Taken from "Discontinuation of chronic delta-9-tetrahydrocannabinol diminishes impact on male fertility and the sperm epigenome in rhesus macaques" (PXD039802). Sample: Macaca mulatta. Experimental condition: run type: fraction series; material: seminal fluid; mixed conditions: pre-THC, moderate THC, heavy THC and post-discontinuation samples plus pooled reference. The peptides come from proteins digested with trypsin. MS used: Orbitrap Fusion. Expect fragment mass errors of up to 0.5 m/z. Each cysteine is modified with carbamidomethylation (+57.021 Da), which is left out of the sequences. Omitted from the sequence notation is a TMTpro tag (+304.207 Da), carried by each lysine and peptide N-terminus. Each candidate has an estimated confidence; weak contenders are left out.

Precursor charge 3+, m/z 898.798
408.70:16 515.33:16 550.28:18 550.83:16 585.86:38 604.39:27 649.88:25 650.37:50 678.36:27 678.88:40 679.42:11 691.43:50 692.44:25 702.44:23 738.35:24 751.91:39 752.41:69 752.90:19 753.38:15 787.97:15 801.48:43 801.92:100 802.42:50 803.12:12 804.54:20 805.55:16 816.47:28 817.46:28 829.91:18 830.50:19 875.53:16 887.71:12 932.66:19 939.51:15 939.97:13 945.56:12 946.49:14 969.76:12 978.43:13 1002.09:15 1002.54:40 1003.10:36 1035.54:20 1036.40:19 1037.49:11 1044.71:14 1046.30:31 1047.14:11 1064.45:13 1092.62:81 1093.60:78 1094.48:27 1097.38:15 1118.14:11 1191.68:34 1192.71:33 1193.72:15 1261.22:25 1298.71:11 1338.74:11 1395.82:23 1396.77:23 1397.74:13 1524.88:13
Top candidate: FLHNPDAAQGFVGCALSSTIQR selected as M+1
Match confidence: 70%
Other possibilities: FLHNPDAAQ(deam)GFVGCALSSTIQR (15%)
The extra dalton could be deamidation or an isotope peak.
Protein: Methanethiol oxidase (SELENBP1, I2CVY8) | Taxon: Macaca mulatta
Interpreted peaks (best match): 604.39 (y5), 691.43 (y6 +S), 804.54 (y7 +L), 875.53 (y8 +A), 1035.54 (y9 +C), 1092.62 (y10 +G), 1191.68 (y11 +V), 1338.74 (y12 +F), 1395.82 (y13 +G), 939.51 (y18^2), 702.44 (b3 +FLH), 816.47 (b4 +N), 408.70 (b4^2), 550.28 (b7^2 +PDA), 585.86 (b8^2 +A), 1298.71 (b9 +Q), 649.88 (b9^2), 678.36 (b10^2 +G), 751.91 (b11^2 +F), 801.92 (b12^2 +V), 829.91 (b13^2 +G), 945.56 (b15^2 +CA), 1002.09 (b16^2 +L), 692.44 (y6 M+1), 1396.77 (y13 M+1)